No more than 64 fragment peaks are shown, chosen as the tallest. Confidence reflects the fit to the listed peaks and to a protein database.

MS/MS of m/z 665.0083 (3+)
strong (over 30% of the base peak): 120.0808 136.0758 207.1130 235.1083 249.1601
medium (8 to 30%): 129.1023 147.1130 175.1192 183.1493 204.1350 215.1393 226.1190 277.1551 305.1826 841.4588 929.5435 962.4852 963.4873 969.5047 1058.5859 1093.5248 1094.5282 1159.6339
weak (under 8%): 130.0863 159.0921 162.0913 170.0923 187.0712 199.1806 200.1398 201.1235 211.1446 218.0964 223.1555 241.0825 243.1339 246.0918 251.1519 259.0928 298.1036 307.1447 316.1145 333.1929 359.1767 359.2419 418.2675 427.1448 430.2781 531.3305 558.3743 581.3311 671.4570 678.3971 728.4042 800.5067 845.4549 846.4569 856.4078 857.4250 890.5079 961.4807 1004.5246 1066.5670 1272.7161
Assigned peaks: 175.1192: y1 +R; 359.2419: y3 +AL; 430.2781: y4 +A; 558.3743: y5 +K; 671.4570: y6 +I; 800.5067: y7 +E; 929.5435: y8 +E; 1058.5859: y9 +E; 1159.6339: y10 +T; 1272.7161: y11 +L; 277.1551: b2 +YL; 249.1601: a2; 298.1036: internal-EGE-H2O; 316.1145: internal-EGE; 136.0758: immonium Y
Proposed peptide: YLEGEELTEEEIKAALR (50%); else YLEGEELTEEEIKAAIR (50%)
Observed mass: 1992.003 Da

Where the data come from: The digestion used trypsin. Setup: Q Exactive HF, HCD.